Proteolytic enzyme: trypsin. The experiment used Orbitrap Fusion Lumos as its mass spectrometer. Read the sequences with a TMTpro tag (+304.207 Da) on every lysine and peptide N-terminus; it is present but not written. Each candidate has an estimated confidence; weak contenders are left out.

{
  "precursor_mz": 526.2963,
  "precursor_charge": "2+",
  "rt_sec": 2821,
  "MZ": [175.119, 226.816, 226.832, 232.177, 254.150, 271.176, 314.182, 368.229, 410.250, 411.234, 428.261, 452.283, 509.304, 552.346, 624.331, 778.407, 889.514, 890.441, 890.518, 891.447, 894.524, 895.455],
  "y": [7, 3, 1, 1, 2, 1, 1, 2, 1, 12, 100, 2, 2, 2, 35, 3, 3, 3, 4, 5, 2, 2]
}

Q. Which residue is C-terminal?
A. Arginine, written R.

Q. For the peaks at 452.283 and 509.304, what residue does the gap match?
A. Taking the difference yields 57.021, in agreement with glycine (G), residue mass 57.021.

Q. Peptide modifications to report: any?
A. The answer is no.

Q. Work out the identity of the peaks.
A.
ion	m/z
y1	175.119
int(PGV)	254.150
y3-NH3	314.182
y4-H2O	410.250
y4-NH3	411.234
y4	428.261
b1	452.283
b2	509.304
b3	624.331
b5	778.407

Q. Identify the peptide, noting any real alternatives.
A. FGDPGVR
Match probability: 98%